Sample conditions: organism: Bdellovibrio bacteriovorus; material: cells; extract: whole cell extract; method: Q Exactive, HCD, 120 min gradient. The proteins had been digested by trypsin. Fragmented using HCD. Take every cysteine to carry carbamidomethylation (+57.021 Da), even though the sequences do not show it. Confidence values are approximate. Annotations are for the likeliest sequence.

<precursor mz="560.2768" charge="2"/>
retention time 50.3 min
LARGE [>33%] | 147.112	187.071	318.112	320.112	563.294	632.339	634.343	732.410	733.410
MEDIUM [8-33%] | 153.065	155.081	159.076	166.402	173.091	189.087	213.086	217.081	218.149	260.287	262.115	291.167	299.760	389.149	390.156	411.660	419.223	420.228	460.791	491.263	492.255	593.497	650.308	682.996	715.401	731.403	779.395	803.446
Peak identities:
- 632.339: y_8
- 318.112: b_3
- 147.112: y_1
- 187.071: b_2
- 291.167: y_3
- 731.403: y_9
- 419.223: y_5
- 389.149: b_4
- 159.076: a_2
Peptide candidates: {"ADMAVAAAGAGSK": 0.99}
Mods: none
Formula: C45H78N14O17S
Calculated mass: 1118.5390 Da
Error: +0.0 ppm
Explained intensity: 34%
Bonds covered: 7 of 12
Taxon: Bdellovibrio bacteriovorus